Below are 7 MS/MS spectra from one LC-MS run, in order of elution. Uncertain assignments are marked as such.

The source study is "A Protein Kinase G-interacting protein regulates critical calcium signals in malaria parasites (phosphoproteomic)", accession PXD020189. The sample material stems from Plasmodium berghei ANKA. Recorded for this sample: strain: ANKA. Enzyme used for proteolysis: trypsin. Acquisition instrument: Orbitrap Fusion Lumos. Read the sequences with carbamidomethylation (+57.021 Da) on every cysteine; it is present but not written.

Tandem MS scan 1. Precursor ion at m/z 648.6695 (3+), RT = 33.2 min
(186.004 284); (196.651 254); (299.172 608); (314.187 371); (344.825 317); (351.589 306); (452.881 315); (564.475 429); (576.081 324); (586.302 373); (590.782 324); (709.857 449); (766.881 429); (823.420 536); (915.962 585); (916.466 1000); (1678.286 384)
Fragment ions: b3 at 299.172; y12^2 at 709.857; y13^2 at 766.881; y14^2 at 823.420; y16^2 at 915.962; y16^2+i at 916.466
Leading candidate: IGQINNPDHHDDSLIKK
Estimated probability: 0.90
Mods: none
Molecular formula: C83H134N26O28
Calculated monoisotopic mass: 1942.9861 Da
Matched intensity: 49%
Taxon: Plasmodium berghei

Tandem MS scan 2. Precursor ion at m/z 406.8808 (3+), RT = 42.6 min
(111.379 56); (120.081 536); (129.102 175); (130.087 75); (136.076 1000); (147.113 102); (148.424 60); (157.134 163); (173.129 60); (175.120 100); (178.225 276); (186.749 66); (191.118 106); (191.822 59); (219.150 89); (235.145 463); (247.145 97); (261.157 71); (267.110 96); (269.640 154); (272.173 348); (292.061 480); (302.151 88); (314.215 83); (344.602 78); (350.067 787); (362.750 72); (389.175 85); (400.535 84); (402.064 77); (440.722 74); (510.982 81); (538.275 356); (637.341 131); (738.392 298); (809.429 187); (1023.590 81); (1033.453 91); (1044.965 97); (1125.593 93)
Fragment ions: imm. F at 120.081; imm. Y at 136.076; y1 at 175.120; int VF-28 at 219.150; a2 at 235.145; int VF at 247.145; int HE at 267.110; y4^2 at 269.640; y2 at 272.173; y4 at 538.275; y5 at 637.341; y6 at 738.392; y7 at 809.429
Leading candidate: YVFATVHEPR
Estimated probability: 0.95
Mods: none
Molecular formula: C57H83N15O15
Calculated monoisotopic mass: 1217.6193 Da
Matched intensity: 52%
Taxon: Plasmodium berghei

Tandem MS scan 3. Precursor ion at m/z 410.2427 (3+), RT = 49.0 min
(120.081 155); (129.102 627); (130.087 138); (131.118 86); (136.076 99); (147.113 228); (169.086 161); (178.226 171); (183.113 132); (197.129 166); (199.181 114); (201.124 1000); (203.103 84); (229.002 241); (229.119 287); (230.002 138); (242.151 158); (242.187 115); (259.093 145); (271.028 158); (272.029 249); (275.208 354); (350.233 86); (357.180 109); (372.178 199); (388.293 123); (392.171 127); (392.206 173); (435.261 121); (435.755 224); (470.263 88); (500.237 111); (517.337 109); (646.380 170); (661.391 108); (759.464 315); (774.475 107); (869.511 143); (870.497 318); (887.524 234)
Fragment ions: y1-18 at 129.102; y1-17 at 130.087; y1 at 147.113; a2 at 201.124; b2 at 229.119; int IQ at 242.151; int IK at 242.187; int EE at 259.093; y2 at 275.208; int DIQ at 357.180; int LEE at 372.178; y3 at 388.293; y7-18^2 at 435.261; y7-17^2 at 435.755; b4 at 470.263; int QLEE at 500.237; y4 at 517.337; y5 at 646.380; y6 at 759.464; y7-18 at 869.511; y7-17 at 870.497; y7 at 887.524
Leading candidate: IDIQLEEIKK
Estimated probability: 0.99
Mods: none
Molecular formula: C55H97N13O18
Calculated monoisotopic mass: 1227.7075 Da
Matched intensity: 68%
Taxon: Plasmodium berghei

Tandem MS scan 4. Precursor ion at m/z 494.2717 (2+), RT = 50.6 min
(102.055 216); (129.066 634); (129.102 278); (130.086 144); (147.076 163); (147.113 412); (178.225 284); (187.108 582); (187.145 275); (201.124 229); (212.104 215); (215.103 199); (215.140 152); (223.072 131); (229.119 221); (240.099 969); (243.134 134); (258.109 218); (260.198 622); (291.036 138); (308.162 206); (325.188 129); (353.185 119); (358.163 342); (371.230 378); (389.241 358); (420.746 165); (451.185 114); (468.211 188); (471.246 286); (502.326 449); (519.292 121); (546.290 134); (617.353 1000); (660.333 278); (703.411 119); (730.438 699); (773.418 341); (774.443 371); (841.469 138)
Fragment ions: a1 at 102.055; y1-18 at 129.102; y1-17 at 130.086; y1 at 147.113; int ID-28 at 201.124; int IE-28 at 215.140; int ID at 229.119; b2-18 at 240.099; int IE at 243.134; b2 at 258.109; y2 at 260.198; b3-18 at 353.185; int DIE at 358.163; y3-18 at 371.230; y3 at 389.241; y7-18^2 at 420.746; b4-18 at 468.211; int IDIE at 471.246; y4 at 502.326; y5 at 617.353; y6 at 730.438; y7-17 at 841.469
Leading candidate: EQIDIELK
Estimated probability: 0.99
Mods: none
Molecular formula: C43H74N10O16
Calculated monoisotopic mass: 986.5284 Da
Matched intensity: 64%
Taxon: Plasmodium berghei

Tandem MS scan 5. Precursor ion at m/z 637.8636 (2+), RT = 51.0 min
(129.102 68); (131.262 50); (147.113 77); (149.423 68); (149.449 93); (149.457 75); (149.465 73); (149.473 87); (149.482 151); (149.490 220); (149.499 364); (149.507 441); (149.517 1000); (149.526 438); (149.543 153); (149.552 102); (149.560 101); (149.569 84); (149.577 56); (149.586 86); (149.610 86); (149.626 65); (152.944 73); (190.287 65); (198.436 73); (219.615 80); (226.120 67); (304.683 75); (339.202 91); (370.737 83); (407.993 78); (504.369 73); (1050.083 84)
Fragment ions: no assignments
Leading candidate: no reliable match

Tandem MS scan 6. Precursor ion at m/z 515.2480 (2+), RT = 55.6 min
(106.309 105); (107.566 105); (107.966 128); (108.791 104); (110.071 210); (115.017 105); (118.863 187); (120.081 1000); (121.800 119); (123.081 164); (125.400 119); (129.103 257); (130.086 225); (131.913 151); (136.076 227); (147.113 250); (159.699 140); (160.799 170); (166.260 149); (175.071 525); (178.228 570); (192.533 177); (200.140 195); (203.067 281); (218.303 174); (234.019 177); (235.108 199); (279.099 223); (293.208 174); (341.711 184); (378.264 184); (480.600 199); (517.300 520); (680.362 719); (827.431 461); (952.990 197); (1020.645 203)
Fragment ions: imm. F at 120.081; y1-18 at 129.103; y1-17 at 130.086; imm. Y at 136.076; y1 at 147.113; a2 at 175.071; y2-18 at 200.140; b2 at 203.067; int SF at 235.108; int YD at 279.099; y5 at 517.300; y6 at 680.362; y7 at 827.431
Leading candidate: DSFYDALAK
Estimated probability: 0.85
Competing matches: anything else (0.15)
Mods: none
Molecular formula: C47H68N10O16
Calculated monoisotopic mass: 1028.4815 Da
Matched intensity: 55%
Taxon: Plasmodium berghei

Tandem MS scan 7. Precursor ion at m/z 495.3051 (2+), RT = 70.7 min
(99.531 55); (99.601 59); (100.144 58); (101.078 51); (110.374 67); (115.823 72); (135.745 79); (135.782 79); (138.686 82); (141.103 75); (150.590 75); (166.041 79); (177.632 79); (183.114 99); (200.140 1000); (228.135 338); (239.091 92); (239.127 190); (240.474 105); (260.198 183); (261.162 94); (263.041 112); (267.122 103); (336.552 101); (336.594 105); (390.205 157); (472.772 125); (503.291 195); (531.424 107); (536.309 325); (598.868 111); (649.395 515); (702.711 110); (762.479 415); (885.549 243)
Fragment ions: a2 at 200.140; b2 at 228.135; y2 at 260.198; int LF at 261.162; int LFE at 390.205; int ILFE at 503.291; y4 at 536.309; y5 at 649.395; y6 at 762.479
Leading candidate: NLILFEIK
Estimated probability: 0.75
Competing matches: anything else (0.25)